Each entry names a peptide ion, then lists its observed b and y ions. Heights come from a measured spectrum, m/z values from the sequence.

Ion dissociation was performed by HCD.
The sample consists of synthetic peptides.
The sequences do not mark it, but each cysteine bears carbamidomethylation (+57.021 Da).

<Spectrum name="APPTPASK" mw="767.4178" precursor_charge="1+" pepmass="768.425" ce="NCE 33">
<peaks>
  <pt mz="402.23" intensity="1.000" ann="y4"/>
  <pt mz="697.39" intensity="0.600" ann="y7"/>
  <pt mz="169.10" intensity="0.260" ann="b2"/>
  <pt mz="600.34" intensity="0.190" ann="y6"/>
  <pt mz="367.20" intensity="0.150" ann="b4"/>
  <pt mz="234.14" intensity="0.140" ann="y2"/>
  <pt mz="266.15" intensity="0.080" ann="b3"/>
  <pt mz="464.25" intensity="0.060" ann="b5"/>
  <pt mz="305.18" intensity="0.050" ann="y3"/>
  <pt mz="503.28" intensity="0.050" ann="y5"/>
  <pt mz="535.29" intensity="0.040" ann="b6"/>
  <pt mz="622.32" intensity="0.040" ann="b7"/>
  <pt mz="147.11" intensity="0.010" ann="y1"/>
</peaks>
</Spectrum>

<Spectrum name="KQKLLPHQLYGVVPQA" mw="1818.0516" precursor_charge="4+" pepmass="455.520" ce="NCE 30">
<peaks>
  <pt mz="703.42" intensity="1.000" ann="b12²⁺"/>
  <pt mz="653.89" intensity="0.700" ann="b11²⁺"/>
  <pt mz="315.17" intensity="0.170" ann="y3"/>
  <pt mz="752.95" intensity="0.170" ann="b13²⁺"/>
  <pt mz="543.84" intensity="0.100" ann="b9²⁺"/>
  <pt mz="487.30" intensity="0.070" ann="b8²⁺"/>
  <pt mz="625.37" intensity="0.060" ann="b10²⁺"/>
  <pt mz="436.26" intensity="0.040" ann="b11³⁺"/>
  <pt mz="611.42" intensity="0.040" ann="b5"/>
  <pt mz="218.11" intensity="0.030" ann="y2"/>
  <pt mz="423.27" intensity="0.010" ann="b7²⁺"/>
</peaks>
</Spectrum>

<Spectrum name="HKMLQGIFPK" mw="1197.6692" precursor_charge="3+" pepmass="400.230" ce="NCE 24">
<peaks>
  <pt mz="561.34" intensity="1.000" ann="y5"/>
  <pt mz="244.17" intensity="0.930" ann="y2"/>
  <pt mz="391.23" intensity="0.590" ann="y3"/>
  <pt mz="147.11" intensity="0.380" ann="y1"/>
  <pt mz="404.73" intensity="0.250" ann="b7²⁺"/>
  <pt mz="478.26" intensity="0.240" ann="b8²⁺"/>
  <pt mz="526.79" intensity="0.210" ann="b9²⁺"/>
  <pt mz="808.45" intensity="0.150" ann="b7"/>
  <pt mz="255.65" intensity="0.130" ann="b4²⁺"/>
  <pt mz="955.52" intensity="0.130" ann="b8"/>
  <pt mz="510.29" intensity="0.110" ann="b4"/>
  <pt mz="689.40" intensity="0.110" ann="y6"/>
  <pt mz="397.20" intensity="0.100" ann="b3"/>
  <pt mz="504.32" intensity="0.100" ann="y4"/>
  <pt mz="531.31" intensity="0.090" ann="y9²⁺"/>
  <pt mz="695.37" intensity="0.090" ann="b6"/>
  <pt mz="266.16" intensity="0.050" ann="b2"/>
  <pt mz="319.68" intensity="0.050" ann="b5²⁺"/>
  <pt mz="638.34" intensity="0.050" ann="b5"/>
  <pt mz="348.19" intensity="0.030" ann="b6²⁺"/>
</peaks>
</Spectrum>

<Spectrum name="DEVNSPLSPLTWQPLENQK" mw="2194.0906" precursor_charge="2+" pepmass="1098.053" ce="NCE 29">
<peaks>
  <pt mz="728.39" intensity="1.000" ann="y6"/>
  <pt mz="1353.72" intensity="0.450" ann="y11"/>
  <pt mz="545.22" intensity="0.290" ann="b5"/>
  <pt mz="825.95" intensity="0.270" ann="y14²⁺"/>
  <pt mz="245.08" intensity="0.240" ann="b2"/>
  <pt mz="1042.53" intensity="0.170" ann="y8"/>
  <pt mz="389.21" intensity="0.160" ann="y3"/>
  <pt mz="1143.58" intensity="0.150" ann="y9"/>
  <pt mz="842.39" intensity="0.140" ann="b8"/>
  <pt mz="344.15" intensity="0.120" ann="b3"/>
  <pt mz="856.45" intensity="0.110" ann="y7"/>
  <pt mz="1440.75" intensity="0.110" ann="y12"/>
  <pt mz="518.26" intensity="0.100" ann="y4"/>
  <pt mz="458.19" intensity="0.080" ann="b4"/>
  <pt mz="755.36" intensity="0.080" ann="b7"/>
  <pt mz="869.46" intensity="0.080" ann="y15²⁺"/>
  <pt mz="677.36" intensity="0.070" ann="y11²⁺"/>
  <pt mz="720.88" intensity="0.050" ann="y12²⁺"/>
  <pt mz="147.11" intensity="0.030" ann="y1"/>
  <pt mz="275.17" intensity="0.030" ann="y2"/>
  <pt mz="631.34" intensity="0.030" ann="y5"/>
  <pt mz="642.27" intensity="0.030" ann="b6"/>
  <pt mz="1052.53" intensity="0.030" ann="b10"/>
  <pt mz="1153.57" intensity="0.030" ann="b11"/>
  <pt mz="777.42" intensity="0.020" ann="y13²⁺"/>
  <pt mz="926.48" intensity="0.020" ann="y16²⁺"/>
  <pt mz="1256.66" intensity="0.020" ann="y10"/>
  <pt mz="1339.65" intensity="0.010" ann="b12"/>
  <pt mz="1467.71" intensity="0.010" ann="b13"/>
  <pt mz="1650.89" intensity="0.010" ann="y14"/>
</peaks>
</Spectrum>

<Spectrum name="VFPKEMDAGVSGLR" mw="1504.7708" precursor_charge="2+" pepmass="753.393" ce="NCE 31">
<peaks>
  <pt mz="630.32" intensity="1.000" ann="y12²⁺"/>
  <pt mz="1034.49" intensity="0.340" ann="y10"/>
  <pt mz="1259.64" intensity="0.190" ann="y12"/>
  <pt mz="905.45" intensity="0.170" ann="y9"/>
  <pt mz="659.38" intensity="0.150" ann="y7"/>
  <pt mz="703.86" intensity="0.150" ann="y13²⁺"/>
  <pt mz="581.80" intensity="0.130" ann="y11²⁺"/>
  <pt mz="774.41" intensity="0.110" ann="y8"/>
  <pt mz="1162.59" intensity="0.080" ann="y11"/>
  <pt mz="175.12" intensity="0.050" ann="y1"/>
  <pt mz="247.14" intensity="0.050" ann="b2"/>
  <pt mz="588.35" intensity="0.050" ann="y6"/>
  <pt mz="432.26" intensity="0.030" ann="y4"/>
  <pt mz="345.22" intensity="0.020" ann="y3"/>
  <pt mz="531.32" intensity="0.010" ann="y5"/>
</peaks>
</Spectrum>

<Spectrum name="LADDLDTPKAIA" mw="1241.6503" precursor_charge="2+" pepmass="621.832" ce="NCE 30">
<peaks>
  <pt mz="185.13" intensity="1.000" ann="b2"/>
  <pt mz="499.32" intensity="0.630" ann="y5"/>
  <pt mz="1040.53" intensity="0.620" ann="b10"/>
  <pt mz="1058.54" intensity="0.570" ann="y10"/>
  <pt mz="415.18" intensity="0.520" ann="b4"/>
  <pt mz="715.40" intensity="0.510" ann="y7"/>
  <pt mz="300.16" intensity="0.370" ann="b3"/>
  <pt mz="1129.57" intensity="0.310" ann="y11"/>
  <pt mz="520.77" intensity="0.280" ann="b10²⁺"/>
  <pt mz="600.37" intensity="0.280" ann="y6"/>
  <pt mz="943.51" intensity="0.230" ann="y9"/>
  <pt mz="969.49" intensity="0.230" ann="b9"/>
  <pt mz="828.48" intensity="0.220" ann="y8"/>
  <pt mz="203.14" intensity="0.180" ann="y2"/>
  <pt mz="744.34" intensity="0.150" ann="b7"/>
  <pt mz="528.27" intensity="0.120" ann="b5"/>
  <pt mz="643.29" intensity="0.120" ann="b6"/>
  <pt mz="402.27" intensity="0.080" ann="y4"/>
  <pt mz="1153.61" intensity="0.070" ann="b11"/>
</peaks>
</Spectrum>

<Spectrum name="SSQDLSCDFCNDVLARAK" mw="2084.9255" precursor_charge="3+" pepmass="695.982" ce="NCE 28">
<peaks>
  <pt mz="778.35" intensity="1.000" ann="y13²⁺"/>
  <pt mz="892.41" intensity="0.790" ann="y15²⁺"/>
  <pt mz="834.90" intensity="0.470" ann="y14²⁺"/>
  <pt mz="734.84" intensity="0.330" ann="y12²⁺"/>
  <pt mz="956.44" intensity="0.220" ann="y16²⁺"/>
  <pt mz="654.82" intensity="0.160" ann="y11²⁺"/>
  <pt mz="418.16" intensity="0.140" ann="b4"/>
  <pt mz="558.37" intensity="0.140" ann="y5"/>
  <pt mz="597.31" intensity="0.120" ann="y10²⁺"/>
  <pt mz="175.07" intensity="0.100" ann="b2"/>
  <pt mz="445.29" intensity="0.090" ann="y4"/>
  <pt mz="657.44" intensity="0.090" ann="y6"/>
  <pt mz="886.51" intensity="0.080" ann="y8"/>
  <pt mz="1046.54" intensity="0.080" ann="y9"/>
  <pt mz="147.11" intensity="0.070" ann="y1"/>
  <pt mz="1193.61" intensity="0.050" ann="y10"/>
  <pt mz="374.25" intensity="0.040" ann="y3"/>
  <pt mz="531.24" intensity="0.040" ann="b5"/>
  <pt mz="772.47" intensity="0.040" ann="y7"/>
  <pt mz="218.15" intensity="0.030" ann="y2"/>
  <pt mz="303.13" intensity="0.030" ann="b3"/>
  <pt mz="523.77" intensity="0.030" ann="y9²⁺"/>
  <pt mz="1308.64" intensity="0.030" ann="y11"/>
  <pt mz="329.22" intensity="0.020" ann="y6²⁺"/>
  <pt mz="618.27" intensity="0.020" ann="b6"/>
  <pt mz="1555.70" intensity="0.020" ann="y13"/>
</peaks>
</Spectrum>

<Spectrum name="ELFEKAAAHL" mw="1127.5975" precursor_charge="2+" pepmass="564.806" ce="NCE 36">
<peaks>
  <pt mz="269.16" intensity="1.000" ann="y2"/>
  <pt mz="243.13" intensity="0.590" ann="b2"/>
  <pt mz="886.48" intensity="0.520" ann="y8"/>
  <pt mz="610.37" intensity="0.440" ann="y6"/>
  <pt mz="482.27" intensity="0.380" ann="y5"/>
  <pt mz="132.10" intensity="0.360" ann="y1"/>
  <pt mz="739.41" intensity="0.320" ann="y7"/>
  <pt mz="340.20" intensity="0.250" ann="y3"/>
  <pt mz="443.74" intensity="0.250" ann="y8²⁺"/>
  <pt mz="411.24" intensity="0.210" ann="y4"/>
  <pt mz="499.26" intensity="0.140" ann="b9²⁺"/>
</peaks>
</Spectrum>

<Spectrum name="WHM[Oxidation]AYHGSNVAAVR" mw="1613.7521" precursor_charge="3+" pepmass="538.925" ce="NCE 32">
<peaks>
  <pt mz="773.43" intensity="1.000" ann="y8"/>
  <pt mz="646.31" intensity="0.580" ann="y12²⁺"/>
  <pt mz="416.26" intensity="0.520" ann="y4"/>
  <pt mz="324.15" intensity="0.500" ann="b2"/>
  <pt mz="714.84" intensity="0.340" ann="y13²⁺"/>
  <pt mz="629.37" intensity="0.300" ann="y6"/>
  <pt mz="716.40" intensity="0.300" ann="y7"/>
  <pt mz="175.12" intensity="0.290" ann="y1"/>
  <pt mz="455.75" intensity="0.290" ann="y9²⁺"/>
  <pt mz="515.33" intensity="0.220" ann="y5"/>
  <pt mz="910.49" intensity="0.170" ann="y9"/>
  <pt mz="572.80" intensity="0.150" ann="y11²⁺"/>
  <pt mz="542.22" intensity="0.140" ann="b4"/>
  <pt mz="345.22" intensity="0.130" ann="y3"/>
  <pt mz="550.72" intensity="0.110" ann="b9²⁺"/>
  <pt mz="600.26" intensity="0.090" ann="b10²⁺"/>
  <pt mz="421.67" intensity="0.080" ann="b6²⁺"/>
  <pt mz="705.28" intensity="0.080" ann="b5"/>
  <pt mz="537.28" intensity="0.060" ann="y10²⁺"/>
  <pt mz="1144.59" intensity="0.060" ann="y11"/>
  <pt mz="450.18" intensity="0.050" ann="b7²⁺"/>
  <pt mz="671.29" intensity="0.050" ann="b12²⁺"/>
  <pt mz="471.18" intensity="0.040" ann="b3"/>
  <pt mz="635.77" intensity="0.040" ann="b11²⁺"/>
  <pt mz="1073.55" intensity="0.040" ann="y10"/>
  <pt mz="274.19" intensity="0.030" ann="y2"/>
  <pt mz="493.70" intensity="0.030" ann="b8²⁺"/>
</peaks>
</Spectrum>

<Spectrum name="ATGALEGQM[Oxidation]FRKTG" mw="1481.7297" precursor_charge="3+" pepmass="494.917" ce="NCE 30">
<peaks>
  <pt mz="655.83" intensity="1.000" ann="y12²⁺"/>
  <pt mz="535.26" intensity="0.450" ann="y9²⁺"/>
  <pt mz="591.80" intensity="0.400" ann="y10²⁺"/>
  <pt mz="173.09" intensity="0.320" ann="b2"/>
  <pt mz="470.74" intensity="0.280" ann="y8²⁺"/>
  <pt mz="627.32" intensity="0.270" ann="y11²⁺"/>
  <pt mz="706.35" intensity="0.130" ann="y13²⁺"/>
  <pt mz="940.47" intensity="0.130" ann="y8"/>
  <pt mz="230.11" intensity="0.110" ann="b3"/>
  <pt mz="1069.51" intensity="0.090" ann="y9"/>
  <pt mz="301.15" intensity="0.080" ann="b4"/>
  <pt mz="608.35" intensity="0.050" ann="y5"/>
  <pt mz="461.28" intensity="0.040" ann="y4"/>
  <pt mz="755.39" intensity="0.040" ann="y6"/>
  <pt mz="378.20" intensity="0.030" ann="y6²⁺"/>
  <pt mz="442.23" intensity="0.030" ann="y7²⁺"/>
  <pt mz="177.09" intensity="0.020" ann="y2"/>
</peaks>
</Spectrum>

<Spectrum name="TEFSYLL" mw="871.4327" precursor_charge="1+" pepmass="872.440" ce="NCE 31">
<peaks>
  <pt mz="231.10" intensity="1.000" ann="b2"/>
  <pt mz="378.17" intensity="0.300" ann="b3"/>
  <pt mz="465.20" intensity="0.270" ann="b4"/>
  <pt mz="245.19" intensity="0.180" ann="y2"/>
  <pt mz="628.26" intensity="0.100" ann="b5"/>
  <pt mz="741.35" intensity="0.080" ann="b6"/>
</peaks>
</Spectrum>

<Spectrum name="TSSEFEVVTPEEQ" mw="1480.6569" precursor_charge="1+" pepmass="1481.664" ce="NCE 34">
<peaks>
  <pt mz="502.21" intensity="1.000" ann="y4"/>
  <pt mz="603.26" intensity="0.430" ann="y5"/>
  <pt mz="681.27" intensity="0.250" ann="b6"/>
  <pt mz="276.12" intensity="0.200" ann="y2"/>
  <pt mz="780.34" intensity="0.190" ann="b7"/>
  <pt mz="405.16" intensity="0.180" ann="y3"/>
  <pt mz="147.08" intensity="0.170" ann="y1"/>
  <pt mz="552.23" intensity="0.140" ann="b5"/>
  <pt mz="189.09" intensity="0.050" ann="b2"/>
  <pt mz="879.41" intensity="0.040" ann="b8"/>
  <pt mz="980.46" intensity="0.020" ann="b9"/>
</peaks>
</Spectrum>

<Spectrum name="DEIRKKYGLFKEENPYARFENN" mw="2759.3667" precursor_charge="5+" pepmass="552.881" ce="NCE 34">
<peaks>
  <pt mz="584.31" intensity="1.000" ann="b14³⁺"/>
  <pt mz="133.06" intensity="0.889" ann="y1"/>
  <pt mz="616.66" intensity="0.556" ann="b15³⁺"/>
  <pt mz="625.85" intensity="0.505" ann="b10²⁺"/>
  <pt mz="818.94" intensity="0.505" ann="b13²⁺"/>
  <pt mz="546.29" intensity="0.414" ann="b13³⁺"/>
  <pt mz="385.73" intensity="0.384" ann="b6²⁺"/>
  <pt mz="875.96" intensity="0.384" ann="b14²⁺"/>
  <pt mz="552.31" intensity="0.283" ann="b9²⁺"/>
  <pt mz="467.26" intensity="0.252" ann="b7²⁺"/>
  <pt mz="689.90" intensity="0.242" ann="b11²⁺"/>
  <pt mz="245.08" intensity="0.212" ann="b2"/>
  <pt mz="839.44" intensity="0.192" ann="y20³⁺"/>
  <pt mz="754.42" intensity="0.182" ann="b12²⁺"/>
  <pt mz="838.76" intensity="0.172" ann="b20³⁺"/>
  <pt mz="642.36" intensity="0.162" ann="b5"/>
  <pt mz="750.35" intensity="0.151" ann="y6"/>
  <pt mz="495.77" intensity="0.121" ann="b8²⁺"/>
  <pt mz="503.28" intensity="0.121" ann="b12³⁺"/>
  <pt mz="514.26" intensity="0.071" ann="b4"/>
  <pt mz="795.75" intensity="0.061" ann="b19³⁺"/>
  <pt mz="247.10" intensity="0.051" ann="y2"/>
  <pt mz="679.32" intensity="0.040" ann="y5"/>
</peaks>
</Spectrum>

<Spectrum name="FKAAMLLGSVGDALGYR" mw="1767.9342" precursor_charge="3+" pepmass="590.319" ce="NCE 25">
<peaks>
  <pt mz="751.37" intensity="1.000" ann="y7"/>
  <pt mz="395.20" intensity="0.270" ann="y3"/>
  <pt mz="662.37" intensity="0.210" ann="b6"/>
  <pt mz="694.35" intensity="0.190" ann="y6"/>
  <pt mz="508.29" intensity="0.180" ann="y4"/>
  <pt mz="919.51" intensity="0.180" ann="b9"/>
  <pt mz="994.50" intensity="0.160" ann="y10"/>
  <pt mz="579.32" intensity="0.140" ann="y5"/>
  <pt mz="775.45" intensity="0.120" ann="b7"/>
  <pt mz="850.44" intensity="0.120" ann="y8"/>
  <pt mz="832.47" intensity="0.080" ann="b8"/>
  <pt mz="425.72" intensity="0.060" ann="y8²⁺"/>
  <pt mz="937.47" intensity="0.060" ann="y9"/>
  <pt mz="388.23" intensity="0.050" ann="b7²⁺"/>
  <pt mz="460.26" intensity="0.050" ann="b9²⁺"/>
  <pt mz="549.29" intensity="0.040" ann="b5"/>
  <pt mz="595.82" intensity="0.040" ann="b12²⁺"/>
  <pt mz="276.17" intensity="0.030" ann="b2"/>
  <pt mz="338.18" intensity="0.030" ann="y2"/>
  <pt mz="416.74" intensity="0.030" ann="b8²⁺"/>
  <pt mz="469.24" intensity="0.030" ann="y9²⁺"/>
  <pt mz="497.75" intensity="0.030" ann="y10²⁺"/>
  <pt mz="554.29" intensity="0.030" ann="y11²⁺"/>
  <pt mz="1018.58" intensity="0.030" ann="b10"/>
  <pt mz="175.12" intensity="0.020" ann="y1"/>
  <pt mz="376.19" intensity="0.020" ann="y7²⁺"/>
  <pt mz="1261.66" intensity="0.010" ann="b13"/>
</peaks>
</Spectrum>